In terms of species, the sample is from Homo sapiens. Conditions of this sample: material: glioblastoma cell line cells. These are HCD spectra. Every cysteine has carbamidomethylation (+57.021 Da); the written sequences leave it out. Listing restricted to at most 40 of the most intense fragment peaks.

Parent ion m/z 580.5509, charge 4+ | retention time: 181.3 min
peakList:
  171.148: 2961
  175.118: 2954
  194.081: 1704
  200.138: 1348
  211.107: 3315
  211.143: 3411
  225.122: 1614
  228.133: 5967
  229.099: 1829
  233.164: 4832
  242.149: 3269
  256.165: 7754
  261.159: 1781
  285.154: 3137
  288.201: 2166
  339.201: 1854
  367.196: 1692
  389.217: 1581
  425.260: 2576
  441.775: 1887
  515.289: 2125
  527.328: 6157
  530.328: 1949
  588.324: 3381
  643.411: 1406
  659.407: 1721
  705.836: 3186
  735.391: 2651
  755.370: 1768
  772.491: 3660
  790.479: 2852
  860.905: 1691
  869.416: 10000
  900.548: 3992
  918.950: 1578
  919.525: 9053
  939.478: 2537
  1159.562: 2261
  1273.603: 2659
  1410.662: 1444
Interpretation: VQGVVVPMVHNGYGFFYHIR (almost certain)
Formula: C110H159N29O25S | Monoisotopic mass: 2318.1783 Da | Explained intensity: 53% | Taxon: Homo sapiens | Observed mass: 2318.174 Da | Residues whose order the peaks leave open: V1-Q2, P7-M8, G12-Y13, G14-F15
Fragment matches:
ion	m/z
y1	175.118
a2	200.138
b2-NH3	211.107
b2	228.133
PM internal	229.099
GVV internal	256.165
b3	285.154
y2	288.201
b4-NH3	367.196
y3	425.260
y4	588.324
y11^2+	705.836
y5	735.391
y12^2+	755.370
y14-NH3^2+	860.905
y14^2+	869.416
y15^2+	918.950
y7	939.478
y9	1159.562
y10	1273.603
y11	1410.662